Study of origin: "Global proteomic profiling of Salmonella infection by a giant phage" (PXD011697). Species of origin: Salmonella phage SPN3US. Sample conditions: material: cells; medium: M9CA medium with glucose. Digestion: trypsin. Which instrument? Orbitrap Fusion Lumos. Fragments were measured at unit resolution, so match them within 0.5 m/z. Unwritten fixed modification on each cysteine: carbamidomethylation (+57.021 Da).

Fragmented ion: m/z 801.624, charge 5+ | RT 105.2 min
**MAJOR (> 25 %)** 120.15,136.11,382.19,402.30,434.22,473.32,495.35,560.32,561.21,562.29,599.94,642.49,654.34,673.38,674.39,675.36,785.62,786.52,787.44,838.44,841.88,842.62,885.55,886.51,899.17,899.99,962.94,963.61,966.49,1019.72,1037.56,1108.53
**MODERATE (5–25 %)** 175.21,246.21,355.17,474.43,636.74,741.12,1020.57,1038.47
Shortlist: {"LMHIHENRPGVLTALNQIFAEQGVNIAAQYLQTSAR": "90%"}
Modifications: none; Chemical formula: C176H283N53O52S; Bond coverage: 16 of 35; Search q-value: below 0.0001
Peak assignments:
175.21  y1
246.21  y2
434.22  y4
562.29  y5
675.36  y6
838.44  y7
966.49  y8
1037.56  y9
1108.53  y10
382.19  b3
495.35  b4
785.62  b14++
841.88  b15++
899.17  b16++
962.94  b17++
1019.72  b18++
741.12  b13-H2O++
120.15  F immonium
136.11  Y immonium
1038.47  y9 13C